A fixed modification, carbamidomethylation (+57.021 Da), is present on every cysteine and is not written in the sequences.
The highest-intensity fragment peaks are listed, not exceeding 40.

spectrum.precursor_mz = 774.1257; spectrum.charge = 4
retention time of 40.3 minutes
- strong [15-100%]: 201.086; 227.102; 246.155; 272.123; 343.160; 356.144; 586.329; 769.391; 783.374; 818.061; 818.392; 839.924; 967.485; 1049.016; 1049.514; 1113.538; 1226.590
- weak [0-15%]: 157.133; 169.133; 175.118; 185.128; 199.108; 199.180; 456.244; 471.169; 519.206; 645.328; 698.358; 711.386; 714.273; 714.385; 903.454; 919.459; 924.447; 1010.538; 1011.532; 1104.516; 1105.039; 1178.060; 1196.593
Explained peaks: {"int(AL-CO)": 157.133, "y1": 175.118, "int(AL)": 185.128, "int(PE-CO)": 199.108, "int(AE)": 201.086, "int(PE)": 227.102, "y2": 246.155, "b3": 272.123, "b4": 343.160, "int(PEE)": 356.144, "b5": 456.244, "int(DPEE)": 471.169, "int(PEEY)": 519.206, "y16^3": 645.328, "y6": 698.358, "y7": 769.391, "y20^3": 818.061, "y20^3 13C": 818.392, "y16^2": 967.485, "y9": 1010.538, "y9 13C": 1011.532, "y17^2": 1049.016, "y17^2 13C": 1049.514, "y18^2": 1113.538, "y19^2": 1178.060, "y20^2": 1226.590}
Putative peptide: AAEALADPEEYPNLFEHWQIAHSVEAR
Estimated probability: 99%
Chemical formula: C139H201N37O44 | Calculated monoisotopic mass: 3092.4628 Da | Precursor mass error: +3.5 ppm | Bond coverage: 13 of 26 | Residues the ladder does not order: A1-E3, A6-D7, P12-W18, Q19-I20, H22-E25

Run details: Sampled organism(s): Nicotiana benthamiana. The digestion used trypsin. Spectra were acquired by HCD fragmentation; the instrument was Q Exactive.